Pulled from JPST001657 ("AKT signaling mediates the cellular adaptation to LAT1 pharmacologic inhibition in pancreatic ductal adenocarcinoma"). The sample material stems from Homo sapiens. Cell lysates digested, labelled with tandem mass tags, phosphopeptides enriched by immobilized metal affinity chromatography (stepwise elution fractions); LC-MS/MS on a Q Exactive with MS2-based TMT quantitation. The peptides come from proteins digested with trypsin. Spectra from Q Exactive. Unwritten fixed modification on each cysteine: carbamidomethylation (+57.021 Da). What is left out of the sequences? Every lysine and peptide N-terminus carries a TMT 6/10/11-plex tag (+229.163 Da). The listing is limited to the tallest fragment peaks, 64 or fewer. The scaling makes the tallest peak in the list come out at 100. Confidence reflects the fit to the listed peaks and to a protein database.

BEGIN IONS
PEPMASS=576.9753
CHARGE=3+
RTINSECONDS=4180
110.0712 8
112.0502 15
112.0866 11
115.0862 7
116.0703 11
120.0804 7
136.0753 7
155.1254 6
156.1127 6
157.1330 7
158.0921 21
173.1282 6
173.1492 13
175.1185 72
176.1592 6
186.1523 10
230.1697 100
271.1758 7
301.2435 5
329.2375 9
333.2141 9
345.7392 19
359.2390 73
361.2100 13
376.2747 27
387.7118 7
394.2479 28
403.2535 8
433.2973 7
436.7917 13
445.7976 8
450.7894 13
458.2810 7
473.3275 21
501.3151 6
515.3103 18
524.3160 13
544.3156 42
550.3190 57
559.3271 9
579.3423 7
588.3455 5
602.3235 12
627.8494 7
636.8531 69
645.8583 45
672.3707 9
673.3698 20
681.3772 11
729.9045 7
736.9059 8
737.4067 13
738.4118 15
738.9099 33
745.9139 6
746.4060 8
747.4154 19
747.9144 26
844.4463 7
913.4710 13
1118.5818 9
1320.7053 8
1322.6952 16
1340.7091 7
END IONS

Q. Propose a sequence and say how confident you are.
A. MKS[Phospho]LEQDALR, high, 99%

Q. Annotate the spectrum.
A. imm R-NH3 112.09, y1-NH3+ 158.09, y1+ 175.12, whole tag 230.17, y2-NH3+ 271.18, a1+ 333.21, y3+ 359.24, b1+ 361.21, b3-H3PO4++ 394.25, b4-H3PO4++ 450.79, b5-H3PO4++ 515.31, parent-H3PO4+++ 544.32, b6-H3PO4++ 579.34, y5+ 602.32, b7-H3PO4++ 636.85, b8-H3PO4++ 672.37, y7+ 844.45, y8-H3PO4+ 913.47

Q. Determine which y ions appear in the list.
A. y1, y3, y5 and y7.